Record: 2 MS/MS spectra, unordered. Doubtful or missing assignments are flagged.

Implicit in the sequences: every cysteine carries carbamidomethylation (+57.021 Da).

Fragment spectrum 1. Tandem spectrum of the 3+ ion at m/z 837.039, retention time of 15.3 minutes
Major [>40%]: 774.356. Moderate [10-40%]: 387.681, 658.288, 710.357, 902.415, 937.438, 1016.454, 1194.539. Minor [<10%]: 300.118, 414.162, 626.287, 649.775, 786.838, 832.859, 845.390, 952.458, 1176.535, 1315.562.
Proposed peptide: GDAGPAGPKGEP(ox)GSP(ox)GENGAP(ox)GQM(ox)GPR, doubtful; GDAGPAGPKGEP(ox)GSP(ox)GENGAP(ox)GQMGP(ox)R, doubtful
Fragment annotation (first sequence): int. GEP(ox) (300.118); y7++ (387.681); int. P(ox)GEN (414.162); y13-CH4SO++ (626.287); y13-NH3++ (649.775); y13++ (658.288); y7-CH4SO+ (710.357); y7+ (774.356); y16++ (786.838); b19++ (832.859); y8+ (845.390); y9+ (902.415); b11+ (937.438); y10-CH4SO+ (952.458); y10+ (1016.454); b14-H2O+ (1176.535); b14+ (1194.539); y13+ (1315.562)

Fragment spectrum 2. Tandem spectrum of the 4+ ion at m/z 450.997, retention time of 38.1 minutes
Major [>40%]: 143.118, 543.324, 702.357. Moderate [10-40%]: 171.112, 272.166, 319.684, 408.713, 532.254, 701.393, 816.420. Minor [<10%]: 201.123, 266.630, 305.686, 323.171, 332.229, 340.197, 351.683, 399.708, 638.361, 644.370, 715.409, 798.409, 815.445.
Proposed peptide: unassigned

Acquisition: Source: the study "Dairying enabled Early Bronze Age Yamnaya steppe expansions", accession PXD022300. Ancient dental calculus from individuals of the western Eurasian steppe, from the Eneolithic to the Late Bronze Age, was analysed by shotgun palaeoproteomics. The aim was to detect dietary milk proteins and their animal source, and to test whether dairying began at the start of the Early Bronze Age. Each run is one individual's calculus extract. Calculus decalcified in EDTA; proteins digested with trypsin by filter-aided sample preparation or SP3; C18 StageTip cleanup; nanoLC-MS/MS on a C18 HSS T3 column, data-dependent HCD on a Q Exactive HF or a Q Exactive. Digestion protease: trypsin. MS instrument: Q Exactive HF.